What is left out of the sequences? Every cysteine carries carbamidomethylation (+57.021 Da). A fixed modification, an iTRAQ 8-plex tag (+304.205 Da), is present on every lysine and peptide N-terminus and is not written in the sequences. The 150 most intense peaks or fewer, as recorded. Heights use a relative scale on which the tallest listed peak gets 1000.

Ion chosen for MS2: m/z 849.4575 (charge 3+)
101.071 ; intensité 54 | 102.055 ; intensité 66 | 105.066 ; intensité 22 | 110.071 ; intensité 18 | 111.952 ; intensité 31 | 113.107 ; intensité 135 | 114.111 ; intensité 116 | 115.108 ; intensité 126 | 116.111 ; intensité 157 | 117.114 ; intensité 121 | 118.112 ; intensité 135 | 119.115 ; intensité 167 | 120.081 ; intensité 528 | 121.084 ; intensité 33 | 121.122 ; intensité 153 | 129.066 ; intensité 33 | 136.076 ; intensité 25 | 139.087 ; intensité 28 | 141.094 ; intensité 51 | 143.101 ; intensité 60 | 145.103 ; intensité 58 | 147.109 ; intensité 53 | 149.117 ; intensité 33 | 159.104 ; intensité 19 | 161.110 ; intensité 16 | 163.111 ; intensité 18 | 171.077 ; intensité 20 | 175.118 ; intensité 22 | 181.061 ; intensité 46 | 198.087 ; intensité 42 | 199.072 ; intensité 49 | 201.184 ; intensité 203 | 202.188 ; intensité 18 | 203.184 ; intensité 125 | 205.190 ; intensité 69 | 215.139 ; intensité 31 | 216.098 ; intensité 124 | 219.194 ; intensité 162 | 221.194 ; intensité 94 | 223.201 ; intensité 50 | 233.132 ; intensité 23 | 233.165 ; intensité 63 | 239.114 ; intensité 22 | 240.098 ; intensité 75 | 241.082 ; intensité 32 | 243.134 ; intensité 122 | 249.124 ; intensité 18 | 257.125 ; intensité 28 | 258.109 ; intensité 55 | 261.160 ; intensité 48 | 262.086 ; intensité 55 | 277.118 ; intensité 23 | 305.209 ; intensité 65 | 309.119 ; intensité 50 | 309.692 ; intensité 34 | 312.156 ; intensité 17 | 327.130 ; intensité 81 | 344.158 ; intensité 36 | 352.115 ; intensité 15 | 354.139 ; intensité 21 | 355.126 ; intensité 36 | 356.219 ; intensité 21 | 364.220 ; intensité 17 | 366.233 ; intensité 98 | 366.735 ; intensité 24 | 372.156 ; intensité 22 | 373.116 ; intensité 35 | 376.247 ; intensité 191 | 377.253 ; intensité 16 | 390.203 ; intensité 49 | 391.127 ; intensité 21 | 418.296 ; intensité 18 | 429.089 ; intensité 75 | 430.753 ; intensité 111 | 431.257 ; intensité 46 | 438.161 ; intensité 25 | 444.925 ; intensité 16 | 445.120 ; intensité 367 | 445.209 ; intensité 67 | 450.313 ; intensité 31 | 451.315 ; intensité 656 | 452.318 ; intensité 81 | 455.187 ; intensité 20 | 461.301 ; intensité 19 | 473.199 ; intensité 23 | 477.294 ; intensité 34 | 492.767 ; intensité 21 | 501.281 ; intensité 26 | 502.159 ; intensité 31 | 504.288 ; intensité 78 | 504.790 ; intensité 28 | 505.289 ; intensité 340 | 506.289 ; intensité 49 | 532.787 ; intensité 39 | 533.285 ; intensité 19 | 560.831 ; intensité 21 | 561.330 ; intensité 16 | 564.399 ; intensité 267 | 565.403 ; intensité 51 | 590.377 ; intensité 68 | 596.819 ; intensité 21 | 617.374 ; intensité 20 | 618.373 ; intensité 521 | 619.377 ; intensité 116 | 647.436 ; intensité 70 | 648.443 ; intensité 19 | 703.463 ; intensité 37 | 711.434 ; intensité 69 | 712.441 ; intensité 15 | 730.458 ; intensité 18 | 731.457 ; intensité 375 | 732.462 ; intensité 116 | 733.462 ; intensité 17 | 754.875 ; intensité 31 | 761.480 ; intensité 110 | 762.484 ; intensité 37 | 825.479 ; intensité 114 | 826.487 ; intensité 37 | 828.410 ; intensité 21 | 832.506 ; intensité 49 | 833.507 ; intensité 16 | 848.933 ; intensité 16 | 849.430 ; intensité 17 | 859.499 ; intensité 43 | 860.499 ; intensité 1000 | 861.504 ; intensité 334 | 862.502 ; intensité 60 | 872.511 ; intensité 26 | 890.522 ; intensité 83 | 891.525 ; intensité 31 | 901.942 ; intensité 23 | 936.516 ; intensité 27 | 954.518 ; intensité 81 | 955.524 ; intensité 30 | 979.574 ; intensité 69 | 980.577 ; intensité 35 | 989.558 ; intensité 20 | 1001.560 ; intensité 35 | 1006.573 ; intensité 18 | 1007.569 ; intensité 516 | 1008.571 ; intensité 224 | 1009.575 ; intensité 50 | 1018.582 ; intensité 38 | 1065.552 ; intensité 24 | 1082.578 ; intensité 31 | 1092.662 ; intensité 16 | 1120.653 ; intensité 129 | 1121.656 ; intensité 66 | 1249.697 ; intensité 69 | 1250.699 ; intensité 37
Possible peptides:
- AELLEFLESQQENM(ox)IK (prob. 99%)
Formula: C98[13C]14H184N26[15N]2O36S | Calculated mass: 2545.3559 Da | Explained intensity: 71% | Protein: DnaJ heat shock protein family (Hsp40) member C13 (Dnajc13, A0A8I6AFJ7) | Location: 1658-1673 | Observed mass: 2545.351 Da
Ions assigned:
101.071: imm. Q
102.055: imm. E
113.107: reporter ion
114.111: reporter ion
115.108: reporter ion
116.111: reporter ion
117.114: reporter ion
118.112: reporter ion
119.115: reporter ion
121.122: reporter ion
198.087: internal-SQ-H2O
215.139: internal-EL-CO
216.098: internal-SQ
233.165: internal-FL-CO
240.098: internal-QE-H2O
243.134: internal-EL
249.124: internal-EF-CO
257.125: internal-QQ
258.109: internal-QE
261.160: internal-FL
262.086: internal-NM(ox)
277.118: internal-EF
305.209: tag ion
344.158: internal-SQQ
354.139: internal-QEN-H2O
356.219: y3++
372.156: internal-QEN
373.116: internal-ENM(ox)-H2O
376.247: b1+
377.253: b1+ isotope
390.203: internal-LEF
391.127: internal-ENM(ox)
451.315: y1+
452.318: y1+ isotope
473.199: internal-ESQQ
477.294: a2+
505.289: b2+
506.289: b2+ isotope
532.787: y6-H2O++
533.285: y6-H2O++ isotope
564.399: y2+
565.403: y2+ isotope
590.377: a3+
596.819: y7-H2O++
618.373: b3+
619.377: b3+ isotope
647.436: y3-CH4SO+
648.443: y3-CH4SO+ isotope
703.463: a4+
711.434: y3+
712.441: y3+ isotope
731.457: b4+
732.462: b4+ isotope
733.462: b4+ 2nd isotope
761.480: y4-CH4SO+
762.484: y4-CH4SO+ isotope
825.479: y4+
826.487: y4+ isotope
832.506: a5+
833.507: a5+ isotope
860.499: b5+
861.504: b5+ isotope
862.502: b5+ 2nd isotope
890.522: y5-CH4SO+
891.525: y5-CH4SO+ isotope
936.516: y5-H2O+
954.518: y5+
955.524: y5+ isotope
979.574: a6+
980.577: a6+ isotope
989.558: b6-H2O+
1007.569: b6+
1008.571: b6+ isotope
1009.575: b6+ 2nd isotope
1018.582: y6-CH4SO+
1065.552: y6-NH3+
1082.578: y6+
1092.662: a7+
1120.653: b7+
1121.656: b7+ isotope
1249.697: b8+
1250.699: b8+ isotope

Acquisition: Source organism: Rattus rattus. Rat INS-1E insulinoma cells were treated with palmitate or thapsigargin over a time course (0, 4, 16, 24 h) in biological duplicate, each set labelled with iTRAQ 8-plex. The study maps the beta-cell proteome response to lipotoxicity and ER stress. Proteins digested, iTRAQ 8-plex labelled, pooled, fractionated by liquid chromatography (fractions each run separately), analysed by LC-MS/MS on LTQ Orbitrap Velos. The sample: material: INS-1E insulinoma cells; strain: INS-1E. Protease for the digest: trypsin. Instrument: LTQ Orbitrap Velos, HCD.